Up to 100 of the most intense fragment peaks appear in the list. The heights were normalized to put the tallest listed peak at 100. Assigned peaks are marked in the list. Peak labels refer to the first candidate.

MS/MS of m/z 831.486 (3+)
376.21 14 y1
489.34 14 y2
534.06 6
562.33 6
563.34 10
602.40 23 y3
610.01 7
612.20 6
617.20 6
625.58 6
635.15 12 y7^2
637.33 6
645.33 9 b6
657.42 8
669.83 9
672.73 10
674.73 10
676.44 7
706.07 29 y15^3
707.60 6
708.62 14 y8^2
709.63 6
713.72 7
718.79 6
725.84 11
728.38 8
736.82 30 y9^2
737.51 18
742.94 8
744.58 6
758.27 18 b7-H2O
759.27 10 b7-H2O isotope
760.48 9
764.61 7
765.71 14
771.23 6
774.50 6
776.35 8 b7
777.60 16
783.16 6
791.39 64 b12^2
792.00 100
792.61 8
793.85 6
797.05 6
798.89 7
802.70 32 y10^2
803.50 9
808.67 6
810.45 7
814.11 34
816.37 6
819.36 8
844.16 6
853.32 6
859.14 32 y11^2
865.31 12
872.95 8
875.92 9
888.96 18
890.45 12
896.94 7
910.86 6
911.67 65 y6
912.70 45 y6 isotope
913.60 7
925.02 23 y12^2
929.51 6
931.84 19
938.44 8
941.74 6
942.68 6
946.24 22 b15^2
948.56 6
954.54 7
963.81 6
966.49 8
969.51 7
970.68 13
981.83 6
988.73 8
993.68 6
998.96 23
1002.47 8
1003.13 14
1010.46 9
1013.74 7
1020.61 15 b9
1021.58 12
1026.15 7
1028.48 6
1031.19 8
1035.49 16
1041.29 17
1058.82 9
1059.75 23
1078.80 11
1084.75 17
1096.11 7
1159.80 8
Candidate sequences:
- FDDPGLMLMGFK[TMT6plex]PLVLLK[TMT6plex] 0.99
Chemical formula: C113[13C]8H196N22[15N]2O27S2
Calculated monoisotopic mass: 2491.4352 Da
Share of listed intensity explained: 36%
From protein: X-ray repair cross-complementing protein 6 (XRCC6, P12956)
Position in protein: 340-357
Measured neutral mass: 2491.436 Da
Residues whose order the peaks leave open: F1-D3, P4-L6, P13-V15

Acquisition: The biological source of the sample is Homo sapiens. The sample: strain: SH-SY5Y; material: cell lysate; extract: streptavidin enrichment of probe-labelled proteins. The enzyme used for digestion was trypsin. MS instrument: Orbitrap Fusion Lumos | fragmentation: CID. Low-resolution MS/MS; allow 0.5 m/z on fragment masses.